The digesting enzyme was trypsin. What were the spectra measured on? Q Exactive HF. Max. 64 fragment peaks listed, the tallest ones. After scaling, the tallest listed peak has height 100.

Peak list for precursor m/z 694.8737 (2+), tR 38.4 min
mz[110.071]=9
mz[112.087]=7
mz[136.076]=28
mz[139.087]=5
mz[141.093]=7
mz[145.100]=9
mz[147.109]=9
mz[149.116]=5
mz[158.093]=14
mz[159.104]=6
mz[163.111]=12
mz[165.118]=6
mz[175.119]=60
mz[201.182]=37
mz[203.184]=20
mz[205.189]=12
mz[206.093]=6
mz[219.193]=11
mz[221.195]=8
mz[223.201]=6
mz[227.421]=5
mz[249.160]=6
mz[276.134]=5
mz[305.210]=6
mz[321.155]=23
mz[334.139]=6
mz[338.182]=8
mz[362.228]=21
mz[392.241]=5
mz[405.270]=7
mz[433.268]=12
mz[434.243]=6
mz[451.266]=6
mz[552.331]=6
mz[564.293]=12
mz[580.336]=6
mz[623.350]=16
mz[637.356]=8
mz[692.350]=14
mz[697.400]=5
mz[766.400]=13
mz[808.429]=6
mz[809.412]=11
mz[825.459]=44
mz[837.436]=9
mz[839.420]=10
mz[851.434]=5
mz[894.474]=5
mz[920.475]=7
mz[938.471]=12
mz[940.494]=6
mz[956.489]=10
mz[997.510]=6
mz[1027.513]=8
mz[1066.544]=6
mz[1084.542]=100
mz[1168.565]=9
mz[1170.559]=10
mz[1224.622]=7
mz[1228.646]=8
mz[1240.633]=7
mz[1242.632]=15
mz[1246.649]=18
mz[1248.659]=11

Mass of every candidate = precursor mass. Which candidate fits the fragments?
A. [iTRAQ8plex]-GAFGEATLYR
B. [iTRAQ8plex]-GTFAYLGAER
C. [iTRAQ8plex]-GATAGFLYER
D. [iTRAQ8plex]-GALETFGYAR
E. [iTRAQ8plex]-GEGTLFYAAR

A. Totals of matched b and y ions: 14 for A, 3 for B, 5 for C, 5 for D and 3 for E.

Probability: 0.99
Annotation: Imm-R-NH3 (112.087), Imm-Y (136.076), y1-NH3 (158.093), y1 (175.119), int AFG (276.134), intact tag (305.210), y2-NH3 (321.155), int FGE (334.139), y2 (338.182), b1 (362.228), a2 (405.270), b2 (433.268), y3-NH3 (434.243), y3 (451.266), a3 (552.331), b3 (580.336), y5 (623.350), b4 (637.356), b5 (766.400), y7 (809.412), b6 (837.436), b7-H2O (920.475), b7 (938.471), y8 (956.489), y9 (1027.513)